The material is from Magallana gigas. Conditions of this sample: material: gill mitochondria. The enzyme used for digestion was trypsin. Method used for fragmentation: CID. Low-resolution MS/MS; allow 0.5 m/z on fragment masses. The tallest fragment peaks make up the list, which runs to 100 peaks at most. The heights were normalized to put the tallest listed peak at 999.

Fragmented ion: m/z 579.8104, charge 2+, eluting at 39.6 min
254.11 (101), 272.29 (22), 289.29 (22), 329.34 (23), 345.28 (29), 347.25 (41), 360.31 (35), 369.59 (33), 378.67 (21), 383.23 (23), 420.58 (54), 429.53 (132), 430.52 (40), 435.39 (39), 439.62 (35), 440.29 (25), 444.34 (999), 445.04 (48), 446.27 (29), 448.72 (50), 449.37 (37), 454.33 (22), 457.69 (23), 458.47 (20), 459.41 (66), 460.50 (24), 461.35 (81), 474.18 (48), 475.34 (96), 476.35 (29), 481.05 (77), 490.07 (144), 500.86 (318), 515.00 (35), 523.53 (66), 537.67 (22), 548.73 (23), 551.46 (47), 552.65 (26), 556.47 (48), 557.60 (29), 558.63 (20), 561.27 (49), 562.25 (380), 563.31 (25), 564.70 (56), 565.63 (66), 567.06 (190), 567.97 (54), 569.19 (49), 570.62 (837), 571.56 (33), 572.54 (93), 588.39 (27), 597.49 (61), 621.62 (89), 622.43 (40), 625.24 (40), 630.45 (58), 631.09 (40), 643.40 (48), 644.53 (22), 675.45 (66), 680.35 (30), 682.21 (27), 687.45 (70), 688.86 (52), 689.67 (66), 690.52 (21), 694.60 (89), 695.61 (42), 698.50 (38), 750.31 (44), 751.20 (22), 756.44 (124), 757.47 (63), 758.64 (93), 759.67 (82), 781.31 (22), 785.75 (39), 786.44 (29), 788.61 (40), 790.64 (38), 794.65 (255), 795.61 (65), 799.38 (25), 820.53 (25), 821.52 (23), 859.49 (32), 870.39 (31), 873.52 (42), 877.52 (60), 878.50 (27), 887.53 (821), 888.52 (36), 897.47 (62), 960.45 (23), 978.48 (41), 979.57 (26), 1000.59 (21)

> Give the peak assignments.
289.29 y2, 360.31 y3, 461.35 y4, 562.25 y5, 675.45 y6, 887.53 y8, 444.34 y8 2+, 1000.59 y9, 500.86 y9 2+, 597.49 b6, 698.50 b7, 799.38 b8, 254.11 b3-H2O, 570.62 p-H2O 2+, 563.31 y5 M+1, 888.52 y8 M+1

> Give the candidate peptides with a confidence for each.
GTLPDITTANR, secure, 99%